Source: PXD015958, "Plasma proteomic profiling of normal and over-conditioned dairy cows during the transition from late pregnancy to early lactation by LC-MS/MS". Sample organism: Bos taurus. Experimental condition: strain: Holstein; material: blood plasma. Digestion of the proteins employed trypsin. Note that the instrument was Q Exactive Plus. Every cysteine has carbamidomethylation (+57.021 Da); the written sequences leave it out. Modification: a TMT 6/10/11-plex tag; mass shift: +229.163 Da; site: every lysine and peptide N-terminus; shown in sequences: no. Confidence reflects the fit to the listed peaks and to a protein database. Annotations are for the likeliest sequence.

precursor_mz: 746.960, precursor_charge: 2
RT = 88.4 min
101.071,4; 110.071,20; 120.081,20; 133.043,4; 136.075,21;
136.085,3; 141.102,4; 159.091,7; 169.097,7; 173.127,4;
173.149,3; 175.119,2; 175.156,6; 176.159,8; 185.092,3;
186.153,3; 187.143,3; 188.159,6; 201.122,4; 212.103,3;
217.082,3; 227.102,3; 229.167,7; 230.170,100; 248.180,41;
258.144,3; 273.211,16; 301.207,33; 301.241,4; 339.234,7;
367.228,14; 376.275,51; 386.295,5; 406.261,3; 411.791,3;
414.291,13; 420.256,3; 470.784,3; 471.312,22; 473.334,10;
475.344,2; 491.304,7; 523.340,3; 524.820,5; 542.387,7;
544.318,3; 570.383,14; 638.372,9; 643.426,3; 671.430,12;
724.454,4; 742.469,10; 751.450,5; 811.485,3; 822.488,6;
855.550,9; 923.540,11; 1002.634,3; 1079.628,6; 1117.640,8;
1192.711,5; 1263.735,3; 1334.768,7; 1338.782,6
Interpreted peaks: 376.275 is y1+ | 491.304 is y2+ | 638.372 is y3+ | 751.450 is y4+ | 822.488 is y5+ | 923.540 is y6+ | 1079.628 is y8+ | 1192.711 is y9+ | 301.207 is b1+ | 414.291 is b2+ | 471.312 is b3+ | 570.383 is b4+ | 671.430 is b5+ | 742.469 is b6+ | 855.550 is b7+ | 1117.640 is b9+ | 724.454 is b6-H2O+ | 273.211 is a1+ | 386.295 is a2+ | 542.387 is a4+ | 173.127 is internal-VT-CO | 201.122 is internal-VT | 258.144 is internal-GVT | 120.081 is imm. F | 230.170 is tag ion
Putative IDs:
  ALGVTALFDK [almost certain]
Chemical formula: C64[13C]8H119N13[15N]2O18
Monoisotopic mass: 1491.9067 Da
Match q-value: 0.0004
Source protein: Serpin family D member 1 (SERPIND1, F6R4P6)
Protein positions: 478-487